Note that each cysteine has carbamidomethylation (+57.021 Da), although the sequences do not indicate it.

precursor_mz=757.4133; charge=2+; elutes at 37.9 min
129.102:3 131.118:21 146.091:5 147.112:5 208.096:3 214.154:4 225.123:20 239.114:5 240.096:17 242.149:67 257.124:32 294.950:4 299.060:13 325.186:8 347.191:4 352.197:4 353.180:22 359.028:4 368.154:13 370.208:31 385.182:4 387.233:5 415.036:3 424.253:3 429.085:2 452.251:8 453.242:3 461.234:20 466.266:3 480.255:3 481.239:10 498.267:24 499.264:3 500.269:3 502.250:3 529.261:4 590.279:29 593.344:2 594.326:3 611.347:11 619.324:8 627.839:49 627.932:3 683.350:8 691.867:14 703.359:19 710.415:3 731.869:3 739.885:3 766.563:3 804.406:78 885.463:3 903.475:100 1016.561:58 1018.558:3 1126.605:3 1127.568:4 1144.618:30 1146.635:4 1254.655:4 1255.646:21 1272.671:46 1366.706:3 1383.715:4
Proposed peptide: LQQQIVTIENAEK
Confidence in the match: 0.99
Formula: C65H112N18O23
Precursor error: -1.8 ppm
Intensity explained: 81%
Protein: Centrosomal protein of 83 kDa (CEP83, Q9Y592)
Protein positions: 451-463
Fragment assignments: {"903.48": "y8", "804.41": "y7", "242.15": "b2", "1016.56": "y9", "627.84": "y11-H2O²⁺", "1272.67": "y11", "257.12": "internal QQ", "370.21": "b3", "1144.62": "y10", "590.28": "y5", "498.27": "b4", "353.18": "b3-NH3", "1255.65": "y11-NH3", "461.23": "y4", "225.12": "b2-NH3", "703.36": "y6", "691.87": "y12-H2O²⁺", "611.35": "b5", "481.24": "b4-NH3", "147.11": "y1", "385.18": "internal QQQ", "347.19": "y3", "214.15": "a2", "352.20": "b3-H2O", "1383.72": "y12-NH3", "1254.66": "y11-H2O", "594.33": "b5-NH3", "500.27": "y9-NH3²⁺", "885.46": "y8-H2O", "1126.61": "y10-H2O", "480.26": "b4-H2O", "710.42": "b6", "129.10": "y1-H2O", "593.34": "b5-H2O"}

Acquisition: Species of origin: Homo sapiens. The sample was digested using trypsin. Ion dissociation was performed by HCD.